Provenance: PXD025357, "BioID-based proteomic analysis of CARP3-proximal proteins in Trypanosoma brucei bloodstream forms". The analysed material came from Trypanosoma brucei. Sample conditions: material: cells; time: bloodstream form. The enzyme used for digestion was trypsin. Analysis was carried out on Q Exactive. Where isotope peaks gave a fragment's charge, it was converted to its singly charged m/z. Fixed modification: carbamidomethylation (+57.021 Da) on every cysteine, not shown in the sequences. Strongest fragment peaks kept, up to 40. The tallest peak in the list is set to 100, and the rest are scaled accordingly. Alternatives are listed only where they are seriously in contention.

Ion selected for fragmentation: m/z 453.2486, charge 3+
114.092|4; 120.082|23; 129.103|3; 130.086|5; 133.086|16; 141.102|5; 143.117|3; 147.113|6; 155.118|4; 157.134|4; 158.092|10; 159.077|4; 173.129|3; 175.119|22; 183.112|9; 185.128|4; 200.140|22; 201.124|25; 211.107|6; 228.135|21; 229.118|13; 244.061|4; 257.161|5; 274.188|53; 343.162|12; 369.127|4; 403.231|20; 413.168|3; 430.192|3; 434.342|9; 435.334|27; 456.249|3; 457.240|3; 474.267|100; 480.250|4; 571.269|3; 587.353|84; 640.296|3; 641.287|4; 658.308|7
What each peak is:
internal IA-CO 157.134
y1-NH3 158.092
internal SI-CO 173.129
y1 175.119
internal SI-H2O 183.112
internal IA 185.128
a2 200.140
internal SI 201.124
b2-NH3 211.107
b2 228.135
internal LD 229.118
y2-NH3 257.161
y2 274.188
b3 343.162
y3 403.231
b4 456.249
y4-NH3 457.240
y4 474.267
b5 571.269
y5 587.353
b6-H2O 640.296
b6 658.308
ID: NLDLDSIIAEVR - 99%
Modifications: none
Formula: C58H100N16O21
Mass error: -0.7 ppm
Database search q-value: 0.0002
Measured neutral mass: 1356.724 Da
Stretches of unproven order: N1-L2